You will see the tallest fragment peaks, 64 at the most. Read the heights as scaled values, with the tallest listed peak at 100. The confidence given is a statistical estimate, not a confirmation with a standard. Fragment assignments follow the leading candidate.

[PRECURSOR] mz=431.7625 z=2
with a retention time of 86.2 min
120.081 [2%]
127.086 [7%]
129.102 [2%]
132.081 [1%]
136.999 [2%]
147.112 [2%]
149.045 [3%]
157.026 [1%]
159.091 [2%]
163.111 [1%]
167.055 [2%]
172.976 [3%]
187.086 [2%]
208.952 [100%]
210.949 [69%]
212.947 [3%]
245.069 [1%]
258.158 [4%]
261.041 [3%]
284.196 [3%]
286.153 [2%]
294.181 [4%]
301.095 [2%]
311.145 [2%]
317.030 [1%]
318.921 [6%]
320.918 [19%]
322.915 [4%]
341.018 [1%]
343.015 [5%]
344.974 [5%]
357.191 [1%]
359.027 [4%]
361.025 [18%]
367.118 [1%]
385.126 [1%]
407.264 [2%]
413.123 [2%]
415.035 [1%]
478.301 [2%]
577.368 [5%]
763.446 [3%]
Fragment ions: y1 at 147.112, y2 at 294.181, y3 at 407.264, y4 at 478.301, y5 at 577.368, y6 at 763.446, b2 at 286.153, y1-H2O at 129.102, a2 at 258.158, Imm-F at 120.081, Imm-W at 159.091
Top candidate: VWVALFK
Confidence in the match: 90%
Next best: none in contention
Modifications: none
Molecular formula: C45H67N9O8
Monoisotopic mass: 861.5113 Da
Mass error: -0.9 ppm
Explained intensity: 10%
Neutral mass: 861.510 Da
Peptide ends: one end was not made by the enzyme
Order taken from the database: none

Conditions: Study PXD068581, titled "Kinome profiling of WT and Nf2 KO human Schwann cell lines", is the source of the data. Sample origin: Homo sapiens. Experimental condition: strain: hTERT ipn02.3 2lambda Schwann cell line; material: cultured Schwann cells; genotype: NF2 knockout; clone: NF2 knockout clone 3; medium: DMEM with 10% fetal bovine serum; extract: multiplexed kinase inhibitor bead (MIB) enrichment. Digestion: trypsin. Mass spectrometer: Q Exactive HF. Fragmentation method: HCD.